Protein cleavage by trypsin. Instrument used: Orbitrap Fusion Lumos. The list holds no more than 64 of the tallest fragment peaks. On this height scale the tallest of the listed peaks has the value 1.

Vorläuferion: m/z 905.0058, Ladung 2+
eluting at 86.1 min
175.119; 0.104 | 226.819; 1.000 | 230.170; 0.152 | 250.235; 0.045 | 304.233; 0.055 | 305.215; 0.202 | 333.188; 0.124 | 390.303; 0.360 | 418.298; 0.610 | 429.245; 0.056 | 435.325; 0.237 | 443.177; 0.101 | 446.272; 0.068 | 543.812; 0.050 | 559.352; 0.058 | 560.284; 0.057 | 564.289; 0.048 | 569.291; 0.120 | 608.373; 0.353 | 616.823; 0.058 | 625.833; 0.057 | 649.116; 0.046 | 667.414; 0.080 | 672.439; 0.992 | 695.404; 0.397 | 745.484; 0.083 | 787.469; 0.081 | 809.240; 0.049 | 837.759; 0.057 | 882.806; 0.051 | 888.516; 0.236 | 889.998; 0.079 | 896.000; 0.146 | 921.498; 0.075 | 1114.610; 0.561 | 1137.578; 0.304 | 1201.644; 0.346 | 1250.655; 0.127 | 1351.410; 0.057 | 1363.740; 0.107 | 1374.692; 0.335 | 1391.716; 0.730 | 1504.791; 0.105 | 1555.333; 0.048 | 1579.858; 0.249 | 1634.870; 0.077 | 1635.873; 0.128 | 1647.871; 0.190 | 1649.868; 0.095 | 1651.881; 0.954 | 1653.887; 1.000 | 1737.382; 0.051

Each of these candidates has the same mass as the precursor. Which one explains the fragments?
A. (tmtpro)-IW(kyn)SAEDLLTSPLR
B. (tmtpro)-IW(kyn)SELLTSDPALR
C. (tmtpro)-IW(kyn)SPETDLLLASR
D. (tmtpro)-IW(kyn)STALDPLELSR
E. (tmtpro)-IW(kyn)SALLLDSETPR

The peptide is (tmtpro)-IW(kyn)SPETDLLLASR (C).

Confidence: 90%
Interpreted peaks: 175.119 (y1), 305.215 (whole tag), 333.188 (y3), 390.303 (a1), 418.298 (b1), 429.245 (y4-NH3), 443.177 (internal PETD), 446.272 (y4), 559.352 (y5), 608.373 (b2), 667.414 (a3), 672.439 (y6), 695.404 (b3), 787.469 (y7), 888.516 (y8), 896.000 (prec-H2O^2+), 921.498 (b5), 1114.610 (y10), 1137.578 (b7), 1201.644 (y11), 1250.655 (b8), 1363.740 (b9), 1374.692 (y12-NH3), 1391.716 (y12)